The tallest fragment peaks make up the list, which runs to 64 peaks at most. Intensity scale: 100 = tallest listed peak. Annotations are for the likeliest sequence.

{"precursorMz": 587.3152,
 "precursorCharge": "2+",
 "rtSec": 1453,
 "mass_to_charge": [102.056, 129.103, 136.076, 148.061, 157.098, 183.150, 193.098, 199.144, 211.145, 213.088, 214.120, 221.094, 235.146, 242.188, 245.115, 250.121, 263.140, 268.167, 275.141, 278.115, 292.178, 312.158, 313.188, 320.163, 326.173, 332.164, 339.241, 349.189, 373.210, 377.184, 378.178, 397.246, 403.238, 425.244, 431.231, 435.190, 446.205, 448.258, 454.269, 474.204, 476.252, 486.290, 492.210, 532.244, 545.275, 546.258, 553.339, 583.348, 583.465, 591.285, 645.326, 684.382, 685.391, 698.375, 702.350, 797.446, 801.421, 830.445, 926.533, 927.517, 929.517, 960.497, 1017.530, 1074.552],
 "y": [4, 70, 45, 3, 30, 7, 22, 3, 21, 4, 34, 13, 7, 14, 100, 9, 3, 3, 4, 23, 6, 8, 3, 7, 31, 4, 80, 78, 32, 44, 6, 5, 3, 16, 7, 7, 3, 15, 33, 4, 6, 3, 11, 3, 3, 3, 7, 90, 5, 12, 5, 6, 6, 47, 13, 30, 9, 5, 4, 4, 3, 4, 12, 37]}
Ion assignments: 148.061: y1 | 245.115: y2 | 373.210: y3 | 486.290: y4 | 583.348: y5 | 292.178: y5(2+) | 698.375: y6 | 797.446: y7 | 1017.530: y9 | 1074.552: y10 | 157.098: b2 | 214.120: b3 | 377.184: b4 | 476.252: b5 | 591.285: b6 | 801.421: b8 | 929.517: b9 | 129.103: a2 | 349.189: a4 | 448.258: a5 | 183.150: internal PL-CO | 193.098: internal GY-CO | 211.145: internal PL | 213.088: internal DP | 221.094: internal GY | 235.146: internal YV-CO | 242.188: internal LK | 263.140: internal YV | 278.115: internal GGY | 312.158: internal VDP | 320.163: internal GYV | 326.173: internal DPL | 339.241: internal PLK | 425.244: internal VDPL | 435.190: internal GYVD | 454.269: internal DPLK | 102.056: imm E | 136.076: imm Y
Sequences that fit: {"VGGYVDPLKPE": "99%"}
Molecular formula: C54H84N12O17 | Mass error: +6.9 ppm | Explained intensity: 88% | Cleavages seen: 10 of 10 | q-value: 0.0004 | Measured neutral mass: 1172.616 Da | Specificity: one end was not made by the enzyme

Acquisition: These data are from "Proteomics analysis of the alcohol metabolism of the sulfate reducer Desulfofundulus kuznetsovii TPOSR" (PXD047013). This sample is of Desulfofundulus sp. TPOSR origin. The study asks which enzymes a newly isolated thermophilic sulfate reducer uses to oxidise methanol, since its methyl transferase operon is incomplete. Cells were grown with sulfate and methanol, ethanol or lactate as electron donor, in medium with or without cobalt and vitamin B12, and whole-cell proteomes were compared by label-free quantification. Sample details: strain: TPOSR (DSM 110707); genome: GCF_011393055.1; material: cells; treatment: methanol (20 mM) as electron donor; time: mid-exponential phase. Digestion: trypsin. Which instrument and fragmentation? Orbitrap Exploris 480 and HCD.